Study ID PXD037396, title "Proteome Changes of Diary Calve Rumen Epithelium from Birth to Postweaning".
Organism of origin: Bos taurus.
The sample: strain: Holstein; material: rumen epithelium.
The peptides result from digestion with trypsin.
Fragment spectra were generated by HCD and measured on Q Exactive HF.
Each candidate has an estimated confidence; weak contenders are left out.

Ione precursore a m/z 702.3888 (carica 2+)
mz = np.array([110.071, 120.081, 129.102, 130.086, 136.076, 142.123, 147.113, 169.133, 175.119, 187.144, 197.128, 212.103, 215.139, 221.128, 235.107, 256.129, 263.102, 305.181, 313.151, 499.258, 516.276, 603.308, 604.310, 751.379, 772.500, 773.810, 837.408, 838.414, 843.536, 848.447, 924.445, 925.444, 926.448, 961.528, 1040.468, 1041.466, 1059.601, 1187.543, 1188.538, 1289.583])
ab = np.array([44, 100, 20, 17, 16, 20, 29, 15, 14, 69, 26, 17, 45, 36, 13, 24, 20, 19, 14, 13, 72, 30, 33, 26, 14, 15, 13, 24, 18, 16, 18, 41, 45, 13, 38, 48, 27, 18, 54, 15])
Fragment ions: 147.113 [y1 +K], 772.500 [y7], 843.536 [y8 +A], 1059.601 [y10 +SE], 129.102 [y1-18], 130.086 [y1-17], 256.129 [b3-18], 926.448 [b10-18]
Top hit: ATTASEAALQTVIK [high]
Modified residues: none
Monoisotopic mass: 1402.7668 Da
Error: -2.6 ppm
Intensity explained: 17%
Bonds covered: 4 of 13
Order not shown by the fragments: A1-A4, S5-E6, A8-I13